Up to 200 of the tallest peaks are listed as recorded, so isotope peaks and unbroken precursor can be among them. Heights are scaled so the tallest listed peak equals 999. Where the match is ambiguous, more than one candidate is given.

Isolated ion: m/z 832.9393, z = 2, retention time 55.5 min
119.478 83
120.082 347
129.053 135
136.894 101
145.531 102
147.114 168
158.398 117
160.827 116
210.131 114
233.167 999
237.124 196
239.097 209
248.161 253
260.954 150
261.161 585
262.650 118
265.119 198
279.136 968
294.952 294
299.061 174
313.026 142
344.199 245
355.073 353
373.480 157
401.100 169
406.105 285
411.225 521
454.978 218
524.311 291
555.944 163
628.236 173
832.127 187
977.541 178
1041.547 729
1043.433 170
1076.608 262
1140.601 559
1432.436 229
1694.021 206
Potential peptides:
- FLTYVEM[Oxidation]QLLYTK (very strong)
Mods: oxidation on M7
Theoretical neutral mass: 1663.8531 Da
Organism: Homo sapiens
Observed mass: 1663.864 Da
Matched peaks:
| m/z | ion |
|---|---|
| 233.17 | a2 |
| 261.16 | b2 |
| 1140.60 | y9 |
| 411.23 | y3 |
| 120.08 | F immonium |
| 524.31 | y4 |
| 1076.61 | y9-CH4SO |
| 248.16 | y2 |
| 344.20 | b3-H2O |
| 265.12 | internal TY |
| 237.12 | internal TY-CO |
| 147.11 | y1 |

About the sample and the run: Organism of origin: Homo sapiens. Cleaved with trypsin. Which fragmentation method? HCD.